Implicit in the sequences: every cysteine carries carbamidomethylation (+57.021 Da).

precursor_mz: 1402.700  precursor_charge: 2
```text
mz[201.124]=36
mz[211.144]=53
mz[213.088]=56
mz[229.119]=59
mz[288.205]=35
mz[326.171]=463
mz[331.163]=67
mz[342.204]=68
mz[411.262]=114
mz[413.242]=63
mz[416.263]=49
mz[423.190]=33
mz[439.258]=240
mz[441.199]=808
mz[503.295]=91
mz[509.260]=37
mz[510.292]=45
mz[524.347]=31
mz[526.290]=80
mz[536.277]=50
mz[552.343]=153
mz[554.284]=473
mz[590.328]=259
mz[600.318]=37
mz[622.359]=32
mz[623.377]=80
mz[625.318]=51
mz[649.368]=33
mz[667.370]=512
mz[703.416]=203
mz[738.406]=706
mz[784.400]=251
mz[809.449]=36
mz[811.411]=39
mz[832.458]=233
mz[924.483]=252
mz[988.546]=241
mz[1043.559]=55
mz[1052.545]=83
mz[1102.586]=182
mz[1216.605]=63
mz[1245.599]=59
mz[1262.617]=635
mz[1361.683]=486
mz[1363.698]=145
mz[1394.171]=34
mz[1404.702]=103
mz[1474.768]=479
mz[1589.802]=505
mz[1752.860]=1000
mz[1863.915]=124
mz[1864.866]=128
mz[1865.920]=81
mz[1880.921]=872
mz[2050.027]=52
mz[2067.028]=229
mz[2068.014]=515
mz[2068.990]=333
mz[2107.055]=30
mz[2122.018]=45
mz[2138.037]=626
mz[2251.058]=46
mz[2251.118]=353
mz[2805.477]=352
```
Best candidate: DPLDILAWQYDIVCNGVELSSGAIR
Conf.: 0.99
PTMs: only the fixed ones
Elemental formula: C124H194N32O40S
Intensity explained: 80%
Residues the ladder does not order: D1-P2, G16-V17, G22-A23, I24-R25
Matched peaks: 288.205 (y2) | 416.263 (y4) | 503.295 (y5) | 590.328 (y6) | 703.416 (y7) | 832.458 (y8) | 988.546 (y10) | 1102.586 (y11) | 1262.617 (y12) | 1361.683 (y13) | 1474.768 (y14) | 1589.802 (y15) | 1752.860 (y16) | 1880.921 (y17) | 2067.028 (y18) | 2138.037 (y19) | 2251.118 (y20) | 213.088 (b2) | 326.171 (b3) | 441.199 (b4) | 554.284 (b5) | 667.370 (b6) | 738.406 (b7) | 924.483 (b8) | 1052.545 (b9) | 1245.599 (y12-NH3) | 1863.915 (y17-NH3) | 423.190 (b4-H2O) | 536.277 (b5-H2O) | 526.290 (a5) | 201.124 (int(LS)) | 211.144 (int(PL)) | 229.119 (int(LD)) | 342.204 (int(LDI)) | 413.242 (int(DILA)) | 439.258 (int(PLDI)) | 552.343 (int(PLDIL)) | 623.377 (int(PLDILA))

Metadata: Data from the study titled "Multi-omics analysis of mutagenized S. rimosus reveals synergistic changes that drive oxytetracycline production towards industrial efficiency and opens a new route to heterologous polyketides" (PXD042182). The specimen is from Streptomyces rimosus subsp. rimosus. Experimental condition: material: cells. The protein sample was treated with trypsin for digestion. Which instrument? Q Exactive HF. The peak lists were processed by MaxQuant, which moves fragments of known charge to their 1+ m/z.